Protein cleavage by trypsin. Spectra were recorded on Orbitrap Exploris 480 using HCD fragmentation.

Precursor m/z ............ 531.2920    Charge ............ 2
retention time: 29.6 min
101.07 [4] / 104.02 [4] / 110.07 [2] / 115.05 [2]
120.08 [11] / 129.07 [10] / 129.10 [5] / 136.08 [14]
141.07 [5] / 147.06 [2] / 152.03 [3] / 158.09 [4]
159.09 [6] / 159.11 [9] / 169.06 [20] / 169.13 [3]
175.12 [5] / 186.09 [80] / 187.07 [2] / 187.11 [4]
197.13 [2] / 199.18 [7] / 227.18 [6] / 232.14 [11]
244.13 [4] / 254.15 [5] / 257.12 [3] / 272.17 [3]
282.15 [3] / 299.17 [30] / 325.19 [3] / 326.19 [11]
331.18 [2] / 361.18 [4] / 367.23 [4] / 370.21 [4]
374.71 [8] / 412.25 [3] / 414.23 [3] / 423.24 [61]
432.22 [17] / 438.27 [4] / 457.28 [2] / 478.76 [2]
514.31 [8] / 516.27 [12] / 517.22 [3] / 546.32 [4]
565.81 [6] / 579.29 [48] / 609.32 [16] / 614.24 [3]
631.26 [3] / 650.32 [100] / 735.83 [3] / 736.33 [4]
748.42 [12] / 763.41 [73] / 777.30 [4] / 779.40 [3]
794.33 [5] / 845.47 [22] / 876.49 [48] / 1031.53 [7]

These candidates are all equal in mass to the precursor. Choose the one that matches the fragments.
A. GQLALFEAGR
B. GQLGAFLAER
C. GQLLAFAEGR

C

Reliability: secure, 99%
Fragment matches: 101.07 imm. Q | 120.08 imm. F | 158.09 a(2)+ | 169.06 b(2)-NH3+ | 175.12 y(1)+ | 186.09 b(2)+ | 187.07 int EG | 199.18 int LL-CO | 227.18 int LL | 232.14 y(2)+ | 282.15 b(3)-NH3+ | 299.17 b(3)+ | 361.18 y(3)+ | 412.25 b(4)+ | 432.22 y(4)+ | 579.29 y(5)+ | 650.32 y(6)+ | 763.41 y(7)+ | 876.49 y(8)+
Likely co-fragmented peptide: AGAWMNYLSVGEPPHGGKPR (4+), giving 129.07 b(2)+ | 272.17 y(2)+ | 514.31 y(5)+ | 517.22 b(5)+ | 631.26 b(6)+ | 748.42 y(7)+ | 794.33 b(7)+ | 845.47 y(8)+ | 1031.53 y(10)+